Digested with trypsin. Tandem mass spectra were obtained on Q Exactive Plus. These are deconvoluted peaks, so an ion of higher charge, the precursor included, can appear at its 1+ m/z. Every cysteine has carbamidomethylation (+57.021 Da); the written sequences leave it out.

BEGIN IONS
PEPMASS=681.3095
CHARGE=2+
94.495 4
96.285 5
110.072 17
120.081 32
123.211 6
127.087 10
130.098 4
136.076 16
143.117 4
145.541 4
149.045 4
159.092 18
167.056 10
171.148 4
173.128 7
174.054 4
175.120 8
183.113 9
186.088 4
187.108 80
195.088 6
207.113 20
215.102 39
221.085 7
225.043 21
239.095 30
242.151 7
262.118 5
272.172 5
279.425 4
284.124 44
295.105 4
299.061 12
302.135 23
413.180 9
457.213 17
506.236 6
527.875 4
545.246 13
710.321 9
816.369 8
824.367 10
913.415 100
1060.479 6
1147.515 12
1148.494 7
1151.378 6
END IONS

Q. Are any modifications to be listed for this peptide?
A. None to report.

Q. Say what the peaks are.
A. 545.246 [y5]; 816.369 [y8 +AAE]; 913.415 [y9 +P]; 457.213 [y9^2+]; 1060.479 [y10 +F]; 1147.515 [y11 +S]; 215.102 [b2 +DV]; 302.135 [b3 +S]; 506.236 [b10^2+]; 186.088 [y2-18]; 284.124 [b3-18]; 187.108 [a2]; 195.088 [internal HG]; 262.118 [internal FN]; 110.072 [immonium H]; 120.081 [immonium F]

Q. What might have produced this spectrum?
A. DVSFPAAEHGFNA 99%

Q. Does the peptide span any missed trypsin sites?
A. None present.